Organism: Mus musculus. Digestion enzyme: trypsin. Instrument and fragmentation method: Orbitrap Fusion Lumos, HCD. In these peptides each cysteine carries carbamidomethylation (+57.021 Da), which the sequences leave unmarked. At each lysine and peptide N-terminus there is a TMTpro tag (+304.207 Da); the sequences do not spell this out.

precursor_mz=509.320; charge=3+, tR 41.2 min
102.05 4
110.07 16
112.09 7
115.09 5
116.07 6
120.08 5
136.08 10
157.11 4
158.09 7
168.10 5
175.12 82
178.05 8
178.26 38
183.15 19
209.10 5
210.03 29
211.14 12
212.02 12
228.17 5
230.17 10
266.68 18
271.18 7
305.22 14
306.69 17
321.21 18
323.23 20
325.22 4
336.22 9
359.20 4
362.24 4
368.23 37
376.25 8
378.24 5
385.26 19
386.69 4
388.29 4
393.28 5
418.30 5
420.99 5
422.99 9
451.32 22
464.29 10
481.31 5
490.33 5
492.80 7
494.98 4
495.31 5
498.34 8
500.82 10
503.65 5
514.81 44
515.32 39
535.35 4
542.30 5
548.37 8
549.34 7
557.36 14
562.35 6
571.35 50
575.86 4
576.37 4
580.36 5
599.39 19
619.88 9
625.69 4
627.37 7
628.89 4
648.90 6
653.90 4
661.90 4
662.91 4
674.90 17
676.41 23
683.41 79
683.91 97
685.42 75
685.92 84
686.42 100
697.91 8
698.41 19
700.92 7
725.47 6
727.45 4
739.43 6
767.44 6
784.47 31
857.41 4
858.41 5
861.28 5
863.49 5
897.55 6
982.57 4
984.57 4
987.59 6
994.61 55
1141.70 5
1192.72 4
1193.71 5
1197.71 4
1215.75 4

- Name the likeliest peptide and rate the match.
  ARPLGQTLPLR (confidence 99%)

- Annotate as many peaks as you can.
  112.09: Imm-R-NH3
157.11: y1-H2O
158.09: y1-NH3
175.12: y1
266.68: b2(2+)
271.18: y2-NH3
305.22: intact tag
306.69: b3-NH3(2+)
368.23: y3-NH3
376.25: b1
385.26: y3
464.29: b6(2+)
481.31: y4-NH3
498.34: y4
514.81: b7(2+)
515.32: b2-NH3
562.35: b8-H2O(2+)
571.35: b8(2+)
575.86: y10(2+)
599.39: y5
619.88: b9(2+)
725.47: b4-NH3
727.45: y6
767.44: y7-NH3
784.47: y7
897.55: y8
994.61: y9
1141.70: b8

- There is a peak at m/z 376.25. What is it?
  For m/z 376.25, the assignment is b1: the first residue (A), charge 1+.